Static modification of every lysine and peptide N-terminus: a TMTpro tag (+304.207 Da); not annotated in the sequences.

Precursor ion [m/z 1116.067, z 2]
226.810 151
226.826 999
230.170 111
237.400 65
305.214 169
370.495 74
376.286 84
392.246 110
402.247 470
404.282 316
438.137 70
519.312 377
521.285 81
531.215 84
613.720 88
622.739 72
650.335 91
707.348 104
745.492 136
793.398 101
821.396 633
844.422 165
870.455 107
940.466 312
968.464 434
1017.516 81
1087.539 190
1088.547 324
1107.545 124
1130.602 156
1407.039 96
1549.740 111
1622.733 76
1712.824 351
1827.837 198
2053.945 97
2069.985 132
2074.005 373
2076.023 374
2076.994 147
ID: VDYSTFLQEVNNDQVR
Match confidence: 99%
Chemical formula: C91[13C]7H152N24[15N]2O33; Calculated monoisotopic mass: 2230.1191 Da; Intensity explained: 33%; Bonds covered: 8 of 15
Assigned peaks: 402.247: y(3) +QVR; 844.422: y(7); 1549.740: y(13); 1712.824: y(14) +Y; 1827.837: y(15) +D; 404.282: b(1) +V; 519.312: b(2) +D; 870.455: b(5) +YST; 1017.516: b(6) +F; 1130.602: b(7) +L; 376.286: a(1); 1107.545: precursor-NH3++; 305.214: intact tag

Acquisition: Proteolysis: trypsin. Instrument: Orbitrap Fusion Lumos.